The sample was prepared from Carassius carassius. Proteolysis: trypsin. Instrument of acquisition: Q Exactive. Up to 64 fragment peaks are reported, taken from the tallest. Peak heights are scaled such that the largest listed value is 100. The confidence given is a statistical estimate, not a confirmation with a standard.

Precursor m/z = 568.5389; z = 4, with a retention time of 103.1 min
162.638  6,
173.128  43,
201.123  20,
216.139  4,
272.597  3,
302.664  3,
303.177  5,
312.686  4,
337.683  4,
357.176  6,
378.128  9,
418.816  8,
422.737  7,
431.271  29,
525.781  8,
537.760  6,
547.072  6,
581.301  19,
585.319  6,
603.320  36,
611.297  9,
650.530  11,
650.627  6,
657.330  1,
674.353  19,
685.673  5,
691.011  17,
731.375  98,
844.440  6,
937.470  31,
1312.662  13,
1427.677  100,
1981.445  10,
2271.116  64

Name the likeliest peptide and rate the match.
{"SIKDHLQDIFDDLGAGDQRK": "99%"}

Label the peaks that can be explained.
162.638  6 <unknown>,
173.128  43 <a2>,
201.123  20 <b2>,
216.139  4 <y3²⁺>,
272.597  3 <unknown>,
302.664  3 <unknown>,
303.177  5 <unknown>,
312.686  4 <unknown>,
337.683  4 <y6²⁺>,
357.176  6 <internal LQD>,
378.128  9 <internal FDD>,
418.816  8 <unknown>,
422.737  7 <y8²⁺>,
431.271  29 <y3>,
525.781  8 <b9²⁺>,
537.760  6 <y10²⁺>,
547.072  6 <unknown>,
581.301  19 <b5>,
585.319  6 <unknown>,
603.320  36 <y5>,
611.297  9 <y11²⁺>,
650.530  11 <unknown>,
650.627  6 <unknown>,
657.330  1 <y6-NH3>,
674.353  19 <y6>,
685.673  5 <unknown>,
691.011  17 <y18³⁺>,
731.375  98 <y7>,
844.440  6 <unknown>,
937.470  31 <b8>,
1312.662  13 <b11>,
1427.677  100 <b12>,
1981.445  10 <unknown>,
2271.116  64 <parent>

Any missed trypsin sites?
Yes; the enzyme missed 2, after K3 and R19.

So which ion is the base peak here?
Peak at m/z 1427.677, assigned b12: the first 12 residues (SIKDHLQDIFDD), charge 1+.